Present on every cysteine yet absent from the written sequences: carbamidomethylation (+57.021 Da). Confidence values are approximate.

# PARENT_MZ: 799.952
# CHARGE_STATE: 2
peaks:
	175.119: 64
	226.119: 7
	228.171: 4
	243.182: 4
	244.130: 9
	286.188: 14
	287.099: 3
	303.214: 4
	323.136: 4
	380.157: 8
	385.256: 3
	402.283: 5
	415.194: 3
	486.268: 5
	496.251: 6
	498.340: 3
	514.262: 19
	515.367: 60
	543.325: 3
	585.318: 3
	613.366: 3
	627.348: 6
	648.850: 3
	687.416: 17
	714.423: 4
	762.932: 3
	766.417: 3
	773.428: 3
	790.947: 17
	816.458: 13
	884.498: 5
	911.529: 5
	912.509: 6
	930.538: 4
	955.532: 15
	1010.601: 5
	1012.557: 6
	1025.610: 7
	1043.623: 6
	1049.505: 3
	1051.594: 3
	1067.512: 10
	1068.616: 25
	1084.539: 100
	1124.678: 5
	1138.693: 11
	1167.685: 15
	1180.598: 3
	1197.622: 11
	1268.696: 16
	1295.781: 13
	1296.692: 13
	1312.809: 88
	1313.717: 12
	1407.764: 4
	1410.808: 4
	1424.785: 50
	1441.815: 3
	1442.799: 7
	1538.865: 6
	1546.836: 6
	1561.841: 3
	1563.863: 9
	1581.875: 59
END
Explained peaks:
  175.119 y1
  228.171 internal KV
  244.130 internal DK
  286.188 y2-NH3
  287.099 b3
  303.214 y2
  385.256 y3-NH3
  402.283 y3
  415.194 b4
  486.268 a5
  496.251 b5-H2O
  498.340 y4-NH3
  514.262 b5
  515.367 y4
  543.325 y9^2
  613.366 y5-NH3
  627.348 b6
  648.850 b12^2
  687.416 y6
  714.423 y12^2
  762.932 y13-NH3^2
  766.417 b7-NH3
  790.947 parent-H2O^2
  816.458 y7
  955.532 y8-NH3
  1067.512 b10-NH3
  1068.616 y9-NH3
  1084.539 b10
  1167.685 y10-NH3
  1180.598 b11-NH3
  1197.622 b11
  1268.696 a12
  1295.781 y11-NH3
  1296.692 b12
  1312.809 y11
  1407.764 b13-NH3
  1410.808 y12-NH3
  1424.785 b13
ID: GNDKVIREGDIVKR
Confidence in the match: 99%
Also possible: none
Mods: none; Monoisotopic mass: 1597.8900 Da; Backbone bonds with an ion: 11 of 13; Protein match: ATP synthase subunit alpha, mitochondrial (atp-1, Q9XXK1); Protein positions: 105-118; Cleavage: one end was not made by the enzyme; Order not shown by the fragments: G1-N2, G9-D10

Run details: Species of origin: Caenorhabditis elegans. The sample: strain: syp-4::ha(ie29); gfp::cosa-1(meIs8); genotype: HA-tagged SYP-4, GFP-tagged COSA-1; material: meiotic nuclei from germline; time: young adult (48 hours after L1); medium: peptone-enriched nematode growth medium with E. coli OP50; treatment: bait: anti-HA antibody (SYP-4::HA); extract: anti-HA immunoprecipitation, in-gel digestion. The digestion used chymotrypsin.